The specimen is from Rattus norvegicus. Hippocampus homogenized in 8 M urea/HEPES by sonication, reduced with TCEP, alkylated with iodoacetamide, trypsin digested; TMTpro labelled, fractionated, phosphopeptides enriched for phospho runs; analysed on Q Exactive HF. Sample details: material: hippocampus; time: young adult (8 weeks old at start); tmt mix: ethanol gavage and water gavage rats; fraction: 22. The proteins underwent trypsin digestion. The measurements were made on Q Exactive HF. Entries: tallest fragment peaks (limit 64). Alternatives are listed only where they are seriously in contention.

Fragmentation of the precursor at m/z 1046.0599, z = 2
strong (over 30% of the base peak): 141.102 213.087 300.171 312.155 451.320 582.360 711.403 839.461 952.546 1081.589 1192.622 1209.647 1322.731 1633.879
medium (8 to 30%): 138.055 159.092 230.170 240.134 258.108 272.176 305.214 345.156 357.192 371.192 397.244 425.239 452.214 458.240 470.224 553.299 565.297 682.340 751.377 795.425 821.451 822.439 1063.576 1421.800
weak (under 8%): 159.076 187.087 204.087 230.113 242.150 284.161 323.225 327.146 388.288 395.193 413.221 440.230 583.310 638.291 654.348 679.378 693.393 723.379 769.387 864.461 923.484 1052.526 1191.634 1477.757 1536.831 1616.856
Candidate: LWGTPDVIQEIQEMK[TMTpro]
Conf.: near certain
Modifications: a TMTpro tag on K15; Chemical formula: C88[13C]7H152N20[15N]2O28S; Share of listed intensity explained: 84%; Bond coverage: 13 of 14; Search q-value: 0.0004; Protein match: Solute carrier family 2, facilitated glucose transporter member 3 (Slc2a3, Q07647); Protein positions: 229-243; Taxon: Rattus norvegicus
Ions assigned: 839.461 is y(4); 1209.647 is y(7); 952.546 is y(5); 312.155 is internal PDV; 451.320 is y(1); 582.360 is y(2); 711.403 is y(3); 1081.589 is y(6); 1322.731 is y(8); 1633.879 is y(11); 300.171 is b(2); 213.087 is internal PD; 1192.622 is y(7)-17; 272.176 is a(2); 822.439 is y(4)-17; 682.340 is internal PDVIQE; 425.239 is internal PDVI; 751.377 is b(7)-18; 357.192 is b(3); 371.192 is internal IQE; 553.299 is internal PDVIQ; 1063.576 is y(6)-18; 458.240 is b(4); 345.156 is internal WGT; 159.092 is immonium W; 305.214 is tag ion; 258.108 is internal QE; 1421.800 is y(9); 821.451 is y(4)-18; 1191.634 is y(7)-18; 769.387 is b(7); 693.393 is y(3)-18; 864.461 is b(8)-18; 440.230 is b(4)-18; 242.150 is internal IQ; 1536.831 is y(10); 327.146 is internal WGT-18; 159.076 is internal GT; 230.113 is internal QE-28; 1616.856 is y(11)-17